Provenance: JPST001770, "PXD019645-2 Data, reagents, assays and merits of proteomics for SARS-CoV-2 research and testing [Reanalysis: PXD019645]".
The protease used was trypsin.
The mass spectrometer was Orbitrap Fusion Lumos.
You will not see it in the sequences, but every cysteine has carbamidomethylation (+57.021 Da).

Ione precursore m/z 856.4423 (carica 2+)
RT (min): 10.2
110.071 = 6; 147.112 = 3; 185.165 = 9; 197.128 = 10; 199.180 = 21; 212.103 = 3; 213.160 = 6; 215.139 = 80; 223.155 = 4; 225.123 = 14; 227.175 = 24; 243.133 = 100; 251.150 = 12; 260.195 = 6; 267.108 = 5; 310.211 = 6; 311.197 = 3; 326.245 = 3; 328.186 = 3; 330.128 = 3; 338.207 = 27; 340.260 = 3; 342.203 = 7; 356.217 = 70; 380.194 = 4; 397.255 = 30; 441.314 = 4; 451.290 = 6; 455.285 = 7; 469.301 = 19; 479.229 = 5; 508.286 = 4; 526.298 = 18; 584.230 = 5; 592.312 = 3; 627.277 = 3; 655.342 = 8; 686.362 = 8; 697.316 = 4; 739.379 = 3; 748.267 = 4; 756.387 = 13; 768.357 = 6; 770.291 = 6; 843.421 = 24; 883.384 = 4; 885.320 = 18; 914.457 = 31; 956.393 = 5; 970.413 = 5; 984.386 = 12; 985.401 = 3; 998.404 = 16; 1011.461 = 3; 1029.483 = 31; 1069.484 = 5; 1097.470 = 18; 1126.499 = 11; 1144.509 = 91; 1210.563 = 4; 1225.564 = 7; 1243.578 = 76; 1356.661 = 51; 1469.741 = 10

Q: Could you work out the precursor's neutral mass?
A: 1710.870 Da = 2 × (m/z − 1.00728).

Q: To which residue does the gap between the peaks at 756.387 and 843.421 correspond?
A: Difference 87.034, in line with serine (S) (residue mass 87.032).

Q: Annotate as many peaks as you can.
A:
mz,ion
147.112,y1 +K
260.195,y2 +L
397.255,y3 +H
526.298,y4 +E
655.342,y5 +E
756.387,y6 +T
843.421,y7 +S
914.457,y8 +A
1029.483,y9 +D
1144.509,y10 +D
1243.578,y11 +V
1356.661,y12 +L
1469.741,y13 +I
243.133,b2 +EI
356.217,b3 +I
469.301,b4 +L
508.286,y4-18
1126.499,y10-18
1225.564,y11-18
225.123,b2-18
338.207,b3-18
451.290,b4-18
215.139,a2
185.165,int. LV-28
199.180,int. II-28
213.160,int. LV
223.155,int. HL-28
227.175,int. II
251.150,int. HL
267.108,int. EH
326.245,int. ILV
328.186,int. LVD
330.128,int. VDD
340.260,int. IIL
380.194,int. EHL
110.071,imm H

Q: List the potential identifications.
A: EIILVDDASTEEHLK, near certain, 99%

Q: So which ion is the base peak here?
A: m/z 243.133, ion b2, the first 2 residues (EI), charge 1+.